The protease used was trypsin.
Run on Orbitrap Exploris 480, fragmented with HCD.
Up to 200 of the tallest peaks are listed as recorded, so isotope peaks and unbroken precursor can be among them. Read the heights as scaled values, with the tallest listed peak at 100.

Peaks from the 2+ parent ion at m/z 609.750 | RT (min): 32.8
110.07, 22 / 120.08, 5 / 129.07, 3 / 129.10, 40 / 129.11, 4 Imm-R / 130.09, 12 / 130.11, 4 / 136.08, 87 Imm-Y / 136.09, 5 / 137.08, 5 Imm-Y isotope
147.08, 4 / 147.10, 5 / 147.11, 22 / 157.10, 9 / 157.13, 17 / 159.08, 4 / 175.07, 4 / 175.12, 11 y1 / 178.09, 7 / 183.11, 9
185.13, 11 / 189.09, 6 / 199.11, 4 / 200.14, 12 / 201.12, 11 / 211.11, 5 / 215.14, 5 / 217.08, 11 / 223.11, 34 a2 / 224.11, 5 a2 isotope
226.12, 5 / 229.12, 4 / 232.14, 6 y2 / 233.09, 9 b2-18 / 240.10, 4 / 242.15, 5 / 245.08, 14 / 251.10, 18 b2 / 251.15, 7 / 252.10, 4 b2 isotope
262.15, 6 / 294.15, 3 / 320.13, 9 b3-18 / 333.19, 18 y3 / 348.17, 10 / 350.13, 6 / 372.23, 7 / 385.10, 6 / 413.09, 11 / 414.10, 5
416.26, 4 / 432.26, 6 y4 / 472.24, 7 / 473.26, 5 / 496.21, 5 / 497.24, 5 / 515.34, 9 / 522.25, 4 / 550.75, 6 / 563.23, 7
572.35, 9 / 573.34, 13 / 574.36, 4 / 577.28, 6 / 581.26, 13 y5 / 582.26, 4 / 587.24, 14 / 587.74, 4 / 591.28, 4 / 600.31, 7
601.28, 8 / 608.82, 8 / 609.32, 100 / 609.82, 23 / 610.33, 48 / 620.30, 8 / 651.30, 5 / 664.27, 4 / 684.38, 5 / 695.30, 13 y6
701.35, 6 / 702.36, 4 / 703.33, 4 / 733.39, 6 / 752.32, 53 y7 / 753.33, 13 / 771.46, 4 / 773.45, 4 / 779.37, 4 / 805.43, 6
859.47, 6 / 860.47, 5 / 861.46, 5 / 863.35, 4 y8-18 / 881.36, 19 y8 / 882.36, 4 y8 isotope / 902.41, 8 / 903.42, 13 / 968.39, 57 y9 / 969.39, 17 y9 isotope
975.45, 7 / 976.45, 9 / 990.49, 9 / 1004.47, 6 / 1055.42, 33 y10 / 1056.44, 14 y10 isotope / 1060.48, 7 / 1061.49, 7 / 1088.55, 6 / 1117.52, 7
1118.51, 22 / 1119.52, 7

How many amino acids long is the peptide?
It contains 11 residues.

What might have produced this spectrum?
YSSEGNC(+45.99)VTGR
How sure: 99%

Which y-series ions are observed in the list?
y1, y2, y3, y4, y5, y6, y7, y8, y9 and y10.